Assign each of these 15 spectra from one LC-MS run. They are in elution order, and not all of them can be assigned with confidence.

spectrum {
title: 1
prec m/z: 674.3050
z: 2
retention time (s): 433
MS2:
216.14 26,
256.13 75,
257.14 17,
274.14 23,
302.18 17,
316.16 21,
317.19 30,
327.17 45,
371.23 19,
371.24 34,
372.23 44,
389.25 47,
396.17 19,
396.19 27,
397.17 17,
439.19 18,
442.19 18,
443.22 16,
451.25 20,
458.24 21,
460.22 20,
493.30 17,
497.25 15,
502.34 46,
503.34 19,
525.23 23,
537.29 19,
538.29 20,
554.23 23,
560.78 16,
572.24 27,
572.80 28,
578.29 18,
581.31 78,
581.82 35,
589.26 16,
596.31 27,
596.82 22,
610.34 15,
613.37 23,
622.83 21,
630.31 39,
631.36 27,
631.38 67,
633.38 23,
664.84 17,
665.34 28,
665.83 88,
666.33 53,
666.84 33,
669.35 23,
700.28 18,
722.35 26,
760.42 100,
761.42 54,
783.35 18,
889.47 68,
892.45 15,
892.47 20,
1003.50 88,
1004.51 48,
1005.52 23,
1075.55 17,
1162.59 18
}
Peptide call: ADSANEEELQNK
Confidence in the match: 0.99
Mass error: +0.3 ppm
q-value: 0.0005
Peak labels:
b3-H2O	256.13
b3	274.14
a4	317.19
b4-H2O	327.17
y3-H2O	371.24
y3	389.25
b5-NH3	442.19
y4	502.34
y4 13C	503.34
y10^2	581.31
y5-H2O	613.37
y5	631.38
p-H2O^2	665.34
b7-NH3	700.28
y6	760.42
y6 13C	761.42
y7	889.47
y8	1003.50
y8 13C	1004.51

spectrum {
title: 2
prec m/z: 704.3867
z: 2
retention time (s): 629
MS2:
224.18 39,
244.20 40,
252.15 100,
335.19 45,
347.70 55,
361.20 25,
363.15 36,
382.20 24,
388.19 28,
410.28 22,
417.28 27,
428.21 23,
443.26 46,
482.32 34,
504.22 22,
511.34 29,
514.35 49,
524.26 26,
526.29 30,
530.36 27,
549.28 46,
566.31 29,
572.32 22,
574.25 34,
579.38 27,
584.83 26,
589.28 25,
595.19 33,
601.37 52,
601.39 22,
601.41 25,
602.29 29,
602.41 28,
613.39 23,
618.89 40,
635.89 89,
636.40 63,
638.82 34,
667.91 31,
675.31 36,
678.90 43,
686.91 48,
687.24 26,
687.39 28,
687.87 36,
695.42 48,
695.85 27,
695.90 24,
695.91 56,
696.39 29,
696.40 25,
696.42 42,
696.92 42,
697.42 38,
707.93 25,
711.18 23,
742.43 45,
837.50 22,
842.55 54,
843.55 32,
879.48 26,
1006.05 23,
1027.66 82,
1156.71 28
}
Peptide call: HNEK(cam)QIALIER
Confidence in the match: 0.90
Mass error: -3.0 ppm
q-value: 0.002
Peak labels:
a2	224.18
b2	252.15
b3-H2O	363.15
y3	417.28
y8^2	514.35
y4	530.36
b4-NH3	549.28
b4	566.31
y5	601.37
y10^2	635.89
p-H2O^2	695.42
y7	842.55
y7 13C	843.55
y8	1027.66
y9	1156.71

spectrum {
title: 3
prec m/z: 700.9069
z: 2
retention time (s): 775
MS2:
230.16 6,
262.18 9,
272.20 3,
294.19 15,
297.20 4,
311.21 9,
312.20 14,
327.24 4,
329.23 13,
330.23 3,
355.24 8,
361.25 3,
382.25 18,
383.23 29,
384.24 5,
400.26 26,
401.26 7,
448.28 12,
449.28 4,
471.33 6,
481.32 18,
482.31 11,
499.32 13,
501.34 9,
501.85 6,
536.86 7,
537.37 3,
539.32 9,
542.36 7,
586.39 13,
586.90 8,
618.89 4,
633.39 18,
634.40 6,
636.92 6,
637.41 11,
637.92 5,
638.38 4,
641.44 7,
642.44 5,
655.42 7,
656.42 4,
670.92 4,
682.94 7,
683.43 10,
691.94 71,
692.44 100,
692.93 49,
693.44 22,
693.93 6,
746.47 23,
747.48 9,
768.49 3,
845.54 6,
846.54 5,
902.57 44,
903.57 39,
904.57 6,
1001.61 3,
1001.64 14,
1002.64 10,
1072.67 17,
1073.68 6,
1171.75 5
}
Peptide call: QTVAVGVIK(cam)SVDK
Confidence in the match: 0.75
Could also be: none of these - 0.25
Peak labels:
b2	230.16
y2	262.18
b3-H2O	311.21
b3-NH3	312.20
b3	329.23
y3	361.25
b4-H2O	382.25
b4-NH3	383.23
b4-NH3 13C	384.24
b4	400.26
b4 13C	401.26
y4	448.28
y4 13C	449.28
a5	471.33
b5-H2O	481.32
b5	499.32
y9^2	501.34
y10^2	536.86
b6-NH3	539.32
y11^2	586.39
y5	633.39
y5 13C	634.40
y12^2	636.92
b7-H2O	637.41
b7	655.42
p-H2O^2	691.94
y6	746.47
y6 13C	747.48
b8	768.49
y7	845.54
y8	902.57
y9	1001.64
y9 13C	1002.64
y10	1072.67
y10 13C	1073.68
y11	1171.75

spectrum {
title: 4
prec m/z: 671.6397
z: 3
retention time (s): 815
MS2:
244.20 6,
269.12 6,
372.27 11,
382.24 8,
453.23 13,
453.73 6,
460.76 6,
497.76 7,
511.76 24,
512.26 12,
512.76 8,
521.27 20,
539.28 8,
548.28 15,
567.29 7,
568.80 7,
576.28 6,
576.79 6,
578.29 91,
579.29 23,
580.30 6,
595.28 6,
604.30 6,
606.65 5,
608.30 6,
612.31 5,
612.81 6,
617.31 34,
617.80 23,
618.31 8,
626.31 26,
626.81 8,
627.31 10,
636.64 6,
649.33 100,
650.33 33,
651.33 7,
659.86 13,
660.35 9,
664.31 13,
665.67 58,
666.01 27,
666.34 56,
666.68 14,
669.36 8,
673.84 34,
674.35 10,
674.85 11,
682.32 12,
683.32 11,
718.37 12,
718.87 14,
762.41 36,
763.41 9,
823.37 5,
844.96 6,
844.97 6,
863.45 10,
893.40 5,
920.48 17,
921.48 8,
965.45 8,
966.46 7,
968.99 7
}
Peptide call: DEVHGGSPWGAGTIAGSDGSR
Confidence in the match: 0.99
Mass error: -0.6 ppm
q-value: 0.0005
Peak labels:
y2-H2O	244.20
a4	453.23
y10^2	460.76
b10^2	511.76
y5	521.27
y6	578.29
y6 13C	579.29
b6	595.28
b13-H2O^2 or y13^2	617.31
b13^2	626.31
y7	649.33
y7 13C	650.33
b7-H2O	664.31
p-H2O^3	665.67
y14^2	666.34
b14-H2O^2	673.84
b7	682.32
b15^2	718.37
y8	762.41
y8 13C	763.41
y9	863.45
y10	920.48
y10 13C	921.48
b9	965.45

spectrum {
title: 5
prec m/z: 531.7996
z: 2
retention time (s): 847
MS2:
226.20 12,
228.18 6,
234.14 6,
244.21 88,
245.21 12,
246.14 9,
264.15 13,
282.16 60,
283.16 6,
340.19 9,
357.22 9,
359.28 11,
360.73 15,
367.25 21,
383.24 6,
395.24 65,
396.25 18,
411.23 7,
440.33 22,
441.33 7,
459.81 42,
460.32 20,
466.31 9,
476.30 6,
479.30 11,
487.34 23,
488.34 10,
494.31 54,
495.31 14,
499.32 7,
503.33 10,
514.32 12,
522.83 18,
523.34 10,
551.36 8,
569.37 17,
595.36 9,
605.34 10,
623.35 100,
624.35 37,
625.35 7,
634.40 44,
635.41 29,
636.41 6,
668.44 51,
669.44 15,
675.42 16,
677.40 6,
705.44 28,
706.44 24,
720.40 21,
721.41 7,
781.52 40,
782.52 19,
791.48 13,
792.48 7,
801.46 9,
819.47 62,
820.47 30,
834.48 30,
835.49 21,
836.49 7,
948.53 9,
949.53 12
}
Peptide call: GSHLVEPVPK
Confidence in the match: 0.99
Mass error: -2.2 ppm
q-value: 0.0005
Peak labels:
y2-H2O	226.20
y2	244.21
b3-H2O	264.15
b3	282.16
a4	367.25
b4	395.24
b4 13C	396.25
y4	440.33
y4 13C	441.33
y8^2	459.81
a5	466.31
b5-H2O	476.30
b5	494.31
b5 13C	495.31
y9^2	503.33
p-H2O^2	522.83
y5-H2O	551.36
y5	569.37
a6	595.36
b6-H2O	605.34
b6	623.35
b6 13C	624.35
y6	668.44
y6 13C	669.44
b7	720.40
b7 13C	721.41
y7	781.52
y7 13C	782.52
a8	791.48
b8-H2O	801.46
b8	819.47
b8 13C	820.47

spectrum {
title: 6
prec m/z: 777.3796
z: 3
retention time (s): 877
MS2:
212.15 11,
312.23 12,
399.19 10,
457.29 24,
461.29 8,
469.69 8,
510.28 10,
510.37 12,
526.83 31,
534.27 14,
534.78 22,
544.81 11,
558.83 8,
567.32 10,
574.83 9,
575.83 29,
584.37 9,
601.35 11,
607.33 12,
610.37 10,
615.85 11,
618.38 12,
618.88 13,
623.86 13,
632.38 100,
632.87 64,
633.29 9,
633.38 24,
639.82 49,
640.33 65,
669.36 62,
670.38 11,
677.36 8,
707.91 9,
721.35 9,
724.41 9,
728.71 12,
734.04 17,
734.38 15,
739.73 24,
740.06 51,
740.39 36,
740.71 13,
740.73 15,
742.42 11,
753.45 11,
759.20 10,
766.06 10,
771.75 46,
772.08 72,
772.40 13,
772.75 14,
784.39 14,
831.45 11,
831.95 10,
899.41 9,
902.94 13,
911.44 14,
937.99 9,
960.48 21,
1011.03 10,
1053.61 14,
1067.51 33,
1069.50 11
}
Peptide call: IPTVVQDK(cam)NPNPADDPDFYK
Confidence in the match: 0.75
Could also be: none of these - 0.25
Peak labels:
b3	312.23
y3	457.29
b5	510.37
b9^2 or y13^3	526.83
b11^2	632.38
y11^2	639.82
y5	669.36
y5 13C	670.38
y19^3	740.06
b7	753.45
p-H2O^3	771.75
y6	784.39
b15^2	831.45
y7	899.41
y16^2	960.48
b18^2	1011.03
y9	1067.51

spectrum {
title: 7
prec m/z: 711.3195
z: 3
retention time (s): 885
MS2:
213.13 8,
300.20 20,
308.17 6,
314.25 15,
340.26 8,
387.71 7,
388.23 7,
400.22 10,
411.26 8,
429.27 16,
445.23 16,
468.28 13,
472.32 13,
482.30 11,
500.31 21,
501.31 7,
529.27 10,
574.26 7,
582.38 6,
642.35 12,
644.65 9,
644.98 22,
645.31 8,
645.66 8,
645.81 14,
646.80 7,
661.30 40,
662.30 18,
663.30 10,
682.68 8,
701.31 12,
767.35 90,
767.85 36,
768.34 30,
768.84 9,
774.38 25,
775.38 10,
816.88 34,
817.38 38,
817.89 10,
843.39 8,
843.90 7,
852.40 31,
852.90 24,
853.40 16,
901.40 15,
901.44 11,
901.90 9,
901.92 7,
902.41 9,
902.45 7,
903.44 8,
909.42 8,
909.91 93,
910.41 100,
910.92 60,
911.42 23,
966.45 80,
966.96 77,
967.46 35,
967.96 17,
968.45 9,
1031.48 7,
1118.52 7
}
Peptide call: unknown

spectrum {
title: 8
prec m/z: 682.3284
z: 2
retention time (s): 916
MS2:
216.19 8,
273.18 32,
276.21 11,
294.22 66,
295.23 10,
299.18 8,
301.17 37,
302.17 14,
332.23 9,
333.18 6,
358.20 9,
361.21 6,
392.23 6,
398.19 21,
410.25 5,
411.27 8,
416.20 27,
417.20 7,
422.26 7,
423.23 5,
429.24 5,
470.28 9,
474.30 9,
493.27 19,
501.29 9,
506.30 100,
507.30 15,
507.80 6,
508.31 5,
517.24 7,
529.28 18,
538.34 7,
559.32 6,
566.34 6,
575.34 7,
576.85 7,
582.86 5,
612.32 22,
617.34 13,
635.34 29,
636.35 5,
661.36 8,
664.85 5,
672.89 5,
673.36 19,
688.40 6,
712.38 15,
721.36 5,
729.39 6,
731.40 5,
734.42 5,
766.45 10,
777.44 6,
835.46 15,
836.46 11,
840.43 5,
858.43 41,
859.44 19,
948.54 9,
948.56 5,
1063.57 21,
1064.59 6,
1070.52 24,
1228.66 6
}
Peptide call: HYDLTVEPDFK
Confidence in the match: 0.99
Mass error: -2.4 ppm
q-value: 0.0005
Peak labels:
a2	273.18
y2-H2O	276.21
y2	294.22
b2	301.17
y3-NH3	392.23
b3-H2O	398.19
b3	416.20
b3 13C	417.20
a4	501.29
y4	506.30
y4 13C	507.30
b4	529.28
b5-H2O	612.32
y5-H2O	617.34
y5	635.34
y5 13C	636.35
p-H2O^2	673.36
b6	729.39
y6	734.42
y7	835.46
b7-H2O	840.43
b7	858.43
b7 13C	859.44
y8	948.54
y9	1063.57
y9 13C	1064.59
b9	1070.52

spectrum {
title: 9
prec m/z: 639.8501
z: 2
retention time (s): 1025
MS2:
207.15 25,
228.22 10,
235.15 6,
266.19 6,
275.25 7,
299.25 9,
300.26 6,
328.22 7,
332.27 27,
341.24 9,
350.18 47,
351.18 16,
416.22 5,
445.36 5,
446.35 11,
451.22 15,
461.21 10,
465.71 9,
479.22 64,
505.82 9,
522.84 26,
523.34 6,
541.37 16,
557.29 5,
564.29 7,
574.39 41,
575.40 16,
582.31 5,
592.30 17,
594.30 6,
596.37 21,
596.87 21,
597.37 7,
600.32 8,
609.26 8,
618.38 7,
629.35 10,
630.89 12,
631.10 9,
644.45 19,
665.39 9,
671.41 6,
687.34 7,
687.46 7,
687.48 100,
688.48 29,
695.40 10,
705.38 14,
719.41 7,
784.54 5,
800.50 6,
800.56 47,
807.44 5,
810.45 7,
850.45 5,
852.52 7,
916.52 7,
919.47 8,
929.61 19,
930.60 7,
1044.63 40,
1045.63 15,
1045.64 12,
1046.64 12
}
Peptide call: SFDEIIEIGKK
Confidence in the match: 0.99
Mass error: -0.8 ppm
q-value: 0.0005
Peak labels:
a2	207.15
b2	235.15
y2	275.25
y3	332.27
b3	350.18
b3 13C	351.18
y4	445.36
a4	451.22
b4-H2O	461.21
b4	479.22
y9^2	522.84
y5-NH3	557.29
a5	564.29
y5	574.39
y5 13C	575.40
b5	592.30
y10^2	596.37
p-H2O^2	630.89
b6-H2O	687.34
y6	687.48
y6 13C	688.48
b6	705.38
y7	800.56
a8	919.47
y8	929.61
y8 13C	930.60
y9	1044.63
y9 13C	1045.63

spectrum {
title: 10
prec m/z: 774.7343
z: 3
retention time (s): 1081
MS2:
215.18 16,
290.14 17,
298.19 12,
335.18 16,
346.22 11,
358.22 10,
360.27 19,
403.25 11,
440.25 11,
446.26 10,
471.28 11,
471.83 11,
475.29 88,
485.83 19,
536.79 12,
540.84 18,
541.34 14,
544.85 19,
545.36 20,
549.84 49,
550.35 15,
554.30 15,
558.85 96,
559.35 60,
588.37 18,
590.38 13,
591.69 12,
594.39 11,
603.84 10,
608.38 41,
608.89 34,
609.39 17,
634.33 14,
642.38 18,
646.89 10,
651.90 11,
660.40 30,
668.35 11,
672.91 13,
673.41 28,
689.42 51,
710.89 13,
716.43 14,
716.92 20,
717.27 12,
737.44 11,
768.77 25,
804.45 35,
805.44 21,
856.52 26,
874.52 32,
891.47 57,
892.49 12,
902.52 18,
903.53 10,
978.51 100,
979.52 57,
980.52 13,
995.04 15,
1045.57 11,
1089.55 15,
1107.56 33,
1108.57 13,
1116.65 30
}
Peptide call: TLTGK(cm)TITLEVESSDTIDNVK
Confidence in the match: 0.70
Could also be: none of these - 0.30
Peak labels:
b2	215.18
b3-H2O	298.19
y3	360.27
y8^2	446.26
y4	475.29
b5-H2O	541.34
b10-H2O^2	549.84
y10^2	554.30
b10^2	558.85
b5	559.35
y5	588.37
y11^2	603.84
b11^2	608.38
b6-H2O	642.38
b6	660.40
y12^2	668.35
b12^2	672.91
y6	689.42
p-H2O^3	768.77
y7	804.45
y7 13C	805.44
b8-H2O	856.52
b8	874.52
y8	891.47
y8 13C	892.49
y9	978.51
y9 13C	979.52
y10-H2O	1089.55
y10	1107.56
y10 13C	1108.57
b10	1116.65

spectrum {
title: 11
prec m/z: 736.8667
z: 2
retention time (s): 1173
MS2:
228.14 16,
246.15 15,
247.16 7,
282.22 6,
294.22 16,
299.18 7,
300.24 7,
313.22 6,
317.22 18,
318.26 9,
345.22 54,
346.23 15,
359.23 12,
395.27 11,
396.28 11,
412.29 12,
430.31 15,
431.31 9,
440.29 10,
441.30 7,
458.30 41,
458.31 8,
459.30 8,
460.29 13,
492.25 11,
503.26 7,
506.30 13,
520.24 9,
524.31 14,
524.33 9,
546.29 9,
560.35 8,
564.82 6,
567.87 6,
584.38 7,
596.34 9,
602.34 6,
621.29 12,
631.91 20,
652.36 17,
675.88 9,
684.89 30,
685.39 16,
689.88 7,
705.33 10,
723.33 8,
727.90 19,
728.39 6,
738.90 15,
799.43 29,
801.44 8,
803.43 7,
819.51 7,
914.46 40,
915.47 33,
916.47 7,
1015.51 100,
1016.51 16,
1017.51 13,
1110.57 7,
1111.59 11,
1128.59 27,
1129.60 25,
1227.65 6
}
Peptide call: SSAVLTDFQETFK
Confidence in the match: 0.99
Mass error: -0.4 ppm
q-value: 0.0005
Peak labels:
b3-H2O	228.14
b3	246.15
y2	294.22
a4	317.22
b4	345.22
y3	395.27
a5	430.31
b5-H2O	440.29
b5	458.30
y4-H2O	506.30
y4	524.31
y9^2	564.82
y5	652.36
p-H2O^2	727.90
y6	799.43
b8-H2O	803.43
y7	914.46
y8	1015.51
y8 13C	1016.51
y9-H2O	1110.57
y9-NH3	1111.59
y9	1128.59
y10	1227.65

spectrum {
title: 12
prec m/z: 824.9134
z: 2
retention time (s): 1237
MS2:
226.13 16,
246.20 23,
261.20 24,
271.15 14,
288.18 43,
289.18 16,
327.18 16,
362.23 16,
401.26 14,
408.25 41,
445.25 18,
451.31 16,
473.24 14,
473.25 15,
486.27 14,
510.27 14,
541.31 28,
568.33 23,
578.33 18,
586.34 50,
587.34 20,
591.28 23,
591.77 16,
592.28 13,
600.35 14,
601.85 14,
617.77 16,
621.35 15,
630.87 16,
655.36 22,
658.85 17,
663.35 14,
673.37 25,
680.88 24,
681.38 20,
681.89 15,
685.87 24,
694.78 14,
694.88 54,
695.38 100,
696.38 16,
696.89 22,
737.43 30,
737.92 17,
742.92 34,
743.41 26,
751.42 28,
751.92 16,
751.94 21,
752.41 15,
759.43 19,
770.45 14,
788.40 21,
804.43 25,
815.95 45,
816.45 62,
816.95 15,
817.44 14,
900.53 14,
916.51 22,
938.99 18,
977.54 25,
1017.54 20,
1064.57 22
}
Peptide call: WTGQLSDKPDIFLE
Confidence in the match: 0.99
Mass error: -1.3 ppm
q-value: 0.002
Peak labels:
y2	261.20
b2	288.18
b3-H2O	327.18
y3	408.25
a4	445.25
b4	473.25
b5-H2O	568.33
b5	586.34
b5 13C	587.34
b6-H2O	655.36
b6	673.37
y12^2	681.38
b12^2	694.88
b7-H2O	770.45
b7	788.40
p-H2O^2	815.95
b8	916.51

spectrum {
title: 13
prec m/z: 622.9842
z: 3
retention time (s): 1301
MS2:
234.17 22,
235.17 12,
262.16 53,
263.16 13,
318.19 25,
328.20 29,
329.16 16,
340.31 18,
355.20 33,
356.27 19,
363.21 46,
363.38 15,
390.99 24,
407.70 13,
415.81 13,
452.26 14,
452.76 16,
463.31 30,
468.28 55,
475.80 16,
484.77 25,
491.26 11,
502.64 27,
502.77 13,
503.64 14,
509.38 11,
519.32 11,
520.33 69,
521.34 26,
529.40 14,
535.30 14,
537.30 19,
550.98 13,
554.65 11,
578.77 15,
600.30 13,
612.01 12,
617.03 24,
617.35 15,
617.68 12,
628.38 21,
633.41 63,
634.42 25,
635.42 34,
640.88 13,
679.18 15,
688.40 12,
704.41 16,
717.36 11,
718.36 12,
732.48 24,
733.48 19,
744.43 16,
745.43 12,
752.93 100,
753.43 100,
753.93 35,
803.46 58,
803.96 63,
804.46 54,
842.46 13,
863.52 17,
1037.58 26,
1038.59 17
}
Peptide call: NFTPEQISSMVLGK(cam)MK
Confidence in the match: 0.55
Could also be: NFTPEQISSMVLGKMK(cam) - 0.10; NFTPEQISSMVLGKM(cam)K - 0.10; none of these - 0.25
Too few site-determining ions to place the modification firmly.
Peak labels (top candidate):
a2	234.17
b2	262.16
b3	363.21
y3	463.31
y8^2	475.80
b9^2	502.77
y9^2	519.32
y4	520.33
y4 13C	521.34
p-H2O^3	617.03
y5	633.41
y5 13C	634.42
y12^2	704.41
b6	717.36
y6	732.48
y13^2	752.93
y14^2	803.46
y7	863.52
y9	1037.58
y9 13C	1038.59

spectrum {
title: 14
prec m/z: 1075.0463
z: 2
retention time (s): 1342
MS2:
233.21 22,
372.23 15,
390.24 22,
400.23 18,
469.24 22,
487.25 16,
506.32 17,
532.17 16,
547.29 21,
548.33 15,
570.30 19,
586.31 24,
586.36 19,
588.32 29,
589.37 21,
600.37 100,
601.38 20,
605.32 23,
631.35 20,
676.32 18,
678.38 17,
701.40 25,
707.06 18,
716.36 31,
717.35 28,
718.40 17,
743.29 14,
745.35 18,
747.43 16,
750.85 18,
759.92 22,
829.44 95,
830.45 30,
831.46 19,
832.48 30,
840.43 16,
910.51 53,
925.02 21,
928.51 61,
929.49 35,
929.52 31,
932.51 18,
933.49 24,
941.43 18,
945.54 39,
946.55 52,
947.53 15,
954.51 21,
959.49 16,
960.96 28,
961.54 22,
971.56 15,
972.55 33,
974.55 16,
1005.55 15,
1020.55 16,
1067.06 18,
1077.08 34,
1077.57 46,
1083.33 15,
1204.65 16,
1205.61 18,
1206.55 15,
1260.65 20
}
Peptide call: DLGGGSTQIVFEPTFPINEK
Confidence in the match: 0.99
Mass error: +1.9 ppm
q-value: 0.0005
Peak labels:
a5 or y3-H2O	372.23
y3	390.24
b5	400.23
b6-H2O	469.24
b6	487.25
b7-H2O	570.30
b7	588.32
y5	600.37
y5 13C	601.38
b8	716.36
y6	747.43
b9	829.44
b10-H2O	910.51
b10	928.51
b10 13C	929.49
y17^2	932.51
y8	945.54
b12	1204.65

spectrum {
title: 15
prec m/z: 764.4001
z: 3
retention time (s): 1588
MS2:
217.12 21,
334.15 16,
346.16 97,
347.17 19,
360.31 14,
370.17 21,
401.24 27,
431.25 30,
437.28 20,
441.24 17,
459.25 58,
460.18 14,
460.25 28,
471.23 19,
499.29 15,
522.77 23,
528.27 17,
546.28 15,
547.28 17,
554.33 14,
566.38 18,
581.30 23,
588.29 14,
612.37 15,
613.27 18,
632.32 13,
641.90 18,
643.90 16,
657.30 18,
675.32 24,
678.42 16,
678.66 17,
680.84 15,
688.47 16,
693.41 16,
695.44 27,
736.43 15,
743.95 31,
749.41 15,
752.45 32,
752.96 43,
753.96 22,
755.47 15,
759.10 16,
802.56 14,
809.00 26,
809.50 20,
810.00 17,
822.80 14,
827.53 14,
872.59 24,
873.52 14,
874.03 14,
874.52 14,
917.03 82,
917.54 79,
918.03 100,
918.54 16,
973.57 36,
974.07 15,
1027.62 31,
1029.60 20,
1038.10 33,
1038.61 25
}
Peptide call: SEELSEIDASTAK(cm)ALESILVK
Confidence in the match: 0.65
Could also be: none of these - 0.35
Peak labels:
b2	217.12
b3	346.16
a4	431.25
b4-H2O	441.24
b4	459.25
b4 13C	460.18
b5-H2O	528.27
b5	546.28
b6-H2O	657.30
b6	675.32
y6	688.47
y14^2	752.45
b15^2	802.56
y15^2	809.00
y8	872.59
y17^2	917.03
y18^2	973.57
y19^2	1038.10

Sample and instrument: Sample from Saccharomyces cerevisiae. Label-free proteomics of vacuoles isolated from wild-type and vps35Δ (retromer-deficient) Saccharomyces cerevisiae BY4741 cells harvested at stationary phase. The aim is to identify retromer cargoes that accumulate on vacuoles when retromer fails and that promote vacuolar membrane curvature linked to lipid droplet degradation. Vacuoles isolated from stationary-phase yeast cells; label-free LC-MS/MS acquired on Orbitrap Eclipse and timsTOF Pro for cross-validation. The protein sample was treated with trypsin for digestion. Fragment m/z values are accurate only to about 0.5.